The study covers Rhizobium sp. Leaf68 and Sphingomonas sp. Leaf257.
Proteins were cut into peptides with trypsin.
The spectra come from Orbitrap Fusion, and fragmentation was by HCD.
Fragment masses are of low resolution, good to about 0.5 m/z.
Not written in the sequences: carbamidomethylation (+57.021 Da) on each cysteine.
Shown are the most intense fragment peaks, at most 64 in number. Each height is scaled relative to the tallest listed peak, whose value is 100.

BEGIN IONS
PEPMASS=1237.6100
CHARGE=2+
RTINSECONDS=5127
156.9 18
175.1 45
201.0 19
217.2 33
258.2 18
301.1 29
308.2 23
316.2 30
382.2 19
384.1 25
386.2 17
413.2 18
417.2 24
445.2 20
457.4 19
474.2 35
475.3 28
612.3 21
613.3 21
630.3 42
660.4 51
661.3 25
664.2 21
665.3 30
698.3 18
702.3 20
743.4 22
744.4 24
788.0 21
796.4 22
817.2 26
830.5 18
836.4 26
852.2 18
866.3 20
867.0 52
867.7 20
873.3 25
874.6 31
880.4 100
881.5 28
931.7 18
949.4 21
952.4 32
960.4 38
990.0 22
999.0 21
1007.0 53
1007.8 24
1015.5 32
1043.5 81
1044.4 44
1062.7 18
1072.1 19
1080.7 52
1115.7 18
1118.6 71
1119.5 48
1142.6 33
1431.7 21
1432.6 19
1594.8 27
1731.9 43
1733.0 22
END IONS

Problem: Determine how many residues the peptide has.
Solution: 23 residues long.

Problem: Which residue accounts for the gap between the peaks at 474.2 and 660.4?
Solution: A gap of 186.2 fits tryptophan (W), residue mass 186.1.

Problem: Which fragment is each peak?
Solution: y1 +R at 175.1; y3 +LE at 417.2; y4 +G at 474.2; y5 +W at 660.4; y9 at 960.4; y11 +GT at 1118.6; y14 +VDV at 1431.7; y15 +Y at 1594.8; y16 +H at 1731.9; y16²⁺ at 866.3; y21²⁺ at 1115.7; b3 +MLA at 316.2; b4 +E at 445.2; b6 +QG at 630.3; b7 +I at 743.4; b8 +H at 880.4; b9 +Y at 1043.5; b10 +V at 1142.6; b6-H2O at 612.3; a2 at 217.2; y19²⁺ or a9 at 1015.5; y5 iso1 at 661.3; b8 iso1 at 881.5; b9 iso1 at 1044.4; y11 iso1 at 1119.5; y14 iso1 at 1432.6; y16 iso1 at 1733.0

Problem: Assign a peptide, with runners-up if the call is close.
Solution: MLAEQGIHYVDVGTSGGVWGLER (secure, 99%)

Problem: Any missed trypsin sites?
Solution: None present.